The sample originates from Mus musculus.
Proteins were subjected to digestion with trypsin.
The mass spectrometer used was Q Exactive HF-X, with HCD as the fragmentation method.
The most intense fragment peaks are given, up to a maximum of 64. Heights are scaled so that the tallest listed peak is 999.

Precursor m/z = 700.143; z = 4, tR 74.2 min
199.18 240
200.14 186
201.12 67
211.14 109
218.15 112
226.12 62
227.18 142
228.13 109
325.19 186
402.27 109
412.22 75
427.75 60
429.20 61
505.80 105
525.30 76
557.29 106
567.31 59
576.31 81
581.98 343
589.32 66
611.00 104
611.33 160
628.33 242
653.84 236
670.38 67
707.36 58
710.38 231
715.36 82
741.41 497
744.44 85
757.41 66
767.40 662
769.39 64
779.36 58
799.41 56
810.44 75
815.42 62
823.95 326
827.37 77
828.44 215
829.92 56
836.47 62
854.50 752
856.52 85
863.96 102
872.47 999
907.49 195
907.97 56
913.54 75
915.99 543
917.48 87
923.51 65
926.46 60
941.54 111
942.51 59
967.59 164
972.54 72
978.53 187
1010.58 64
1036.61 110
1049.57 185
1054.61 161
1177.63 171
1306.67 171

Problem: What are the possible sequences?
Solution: IIAKGEELLSPLNLEQAAYARDALAK, probability 0.99

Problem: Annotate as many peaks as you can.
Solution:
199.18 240 a(2)+
200.14 186 y(2)-H2O+
201.12 67 y(2)-NH3+
211.14 109 internal-PL
218.15 112 y(2)+
226.12 62 ?
227.18 142 b(2)+
228.13 109 internal-LN
325.19 186 internal-PLN
402.27 109 y(4)+
412.22 75 internal-SPLN
427.75 60 b(8)++
429.20 61 internal-GEEL
505.80 105 ?
525.30 76 y(10)++
557.29 106 ?
567.31 59 internal-PLNLE
576.31 81 ?
581.98 343 y(16)+++
589.32 66 y(11)++
611.00 104 y(17)+++
611.33 160 y(17)+++ isotope
628.33 242 ?
653.84 236 y(12)++
670.38 67 ?
707.36 58 ?
710.38 231 y(13)++
715.36 82 ?
741.41 497 b(7)+
744.44 85 y(7)+
757.41 66 ?
767.40 662 y(14)++
769.39 64 ?
779.36 58 ?
799.41 56 ?
810.44 75 ?
815.42 62 ?
823.95 326 y(15)++
827.37 77 ?
828.44 215 ?
829.92 56 ?
836.47 62 ?
854.50 752 b(8)+
856.52 85 ?
863.96 102 y(16)-NH3++
872.47 999 y(16)++
907.49 195 y(8)+
907.97 56 ?
913.54 75 ?
915.99 543 y(17)++
917.48 87 ?
923.51 65 ?
926.46 60 ?
941.54 111 ?
942.51 59 ?
967.59 164 b(9)+
972.54 72 y(18)++
978.53 187 y(9)+
1010.58 64 ?
1036.61 110 b(10)-H2O+
1049.57 185 y(10)+
1054.61 161 b(10)+
1177.63 171 y(11)+
1306.67 171 y(12)+

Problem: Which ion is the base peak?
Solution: Identity of m/z 872.47: y(16)++ - the last 16 residues (PLNLEQAAYARDALAK), charge 2+.

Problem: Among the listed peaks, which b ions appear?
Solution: b2, b7, b8, b9 and b10.

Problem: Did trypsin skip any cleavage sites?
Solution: Yes; the enzyme missed 2, after K4 and R21.

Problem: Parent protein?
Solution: Unconventional myosin-Ic (Myo1c, Q9WTI7), residues 358 to 383.